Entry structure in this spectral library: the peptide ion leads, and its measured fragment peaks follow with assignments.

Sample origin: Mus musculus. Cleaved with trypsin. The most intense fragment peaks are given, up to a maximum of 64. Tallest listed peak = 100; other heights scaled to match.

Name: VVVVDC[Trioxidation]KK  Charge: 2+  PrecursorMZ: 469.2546
	101.07(11)
	102.06(14)
	110.07(34)
	112.09(6)
	115.09(5)
	120.08(13)
	127.05(6)
	129.07(12)
	129.10(100) = y1-H2O
	130.09(24) = y1-NH3
	133.04(8)
	136.08(37)
	147.11(43) = y1
	158.09(5)
	165.07(6)
	171.15(65) = a2
	175.12(34)
	195.08(5)
	199.11(7)
	199.14(35) = b2
	207.11(7)
	210.02(7)
	213.09(5)
	216.13(7)
	234.14(24)
	236.11(6)
	240.10(9)
	244.16(10)
	265.12(6)
	268.14(9)
	275.21(17) = y2
	280.10(7)
	294.18(8)
	298.21(5) = b3
	302.17(5)
	349.12(6)
	382.21(5)
	395.12(12) = int(DC[Trioxidation]K)
	405.22(11)
	419.71(8)
	426.20(16) = y3
	432.69(14)
	437.73(6)
	447.69(9)
	451.20(10)
	456.26(7)
	460.22(8)
	488.26(5)
	490.29(6)
	494.19(5) = int(VDC[Trioxidation]K)
	541.23(20) = y4
	552.26(5)
	565.26(9)
	574.33(6)
	593.26(6)
	616.32(8)
	619.33(5)
	640.29(22) = y5
	645.39(6)
	662.29(5)
	673.39(5)
	739.36(37) = y6
	838.43(6) = y7
	900.46(15)
Est. probability: 90%

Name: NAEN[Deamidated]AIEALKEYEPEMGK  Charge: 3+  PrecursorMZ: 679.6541
	102.06(17) = imm(E)
	104.05(7) = imm(M)
	113.07(13)
	120.08(13)
	129.10(59) = y1-H2O
	130.09(9) = y1-NH3
	136.08(15) = imm(Y)
	141.07(35)
	147.11(16) = y1
	157.13(9)
	158.09(100) = a2
	159.08(11) = int(N[Deamidated]A-CO)
	169.06(16) = b2-NH3
	171.15(29)
	173.09(8) = int(AE-CO)
	175.12(7)
	186.09(47) = b2
	186.12(7) = y2-H2O
	187.07(7) = int(N[Deamidated]A)
	199.14(12)
	201.09(12) = int(AE)
	204.13(36) = y2
	227.10(13) = int(EP)
	243.13(7) = int(IE)
	245.08(7) = int(EN[Deamidated])
	256.09(8)
	298.10(10) = b3-NH3
	300.16(7) = int(N[Deamidated]AI)
	314.17(29) = int(AIE)
	315.13(17) = b3
	316.11(25) = int(AEN[Deamidated])
	335.17(34) = y3
	387.15(7) = int(AEN[Deamidated]A)
	429.20(9) = int(EN[Deamidated]AI)
	500.23(11)
	538.30(9)
	543.26(7) = y5-H2O
	555.76(9) = y9^2
	561.27(77) = y5
	629.27(7)
	647.82(11) = y11^2
	672.30(7) = y6-H2O
	690.32(9) = y6
	703.34(8) = y12-H2O^2
	703.84(8) = y12-NH3^2
	712.34(24) = y12^2
	768.89(16) = y13^2
	800.37(7)
	804.41(14) = y14^2
	853.38(24) = y7
	861.92(27) = y15^2
	917.43(10)
	926.44(26) = y16^2
	929.54(7)
	932.40(7)
	966.95(14)
	982.42(31) = y8
	1075.59(11)
	1110.51(28) = y9
	1160.52(15)
	1223.60(13) = y10
	1224.59(7)
	1294.64(13) = y11
	1423.67(12) = y12
Est. probability: 99%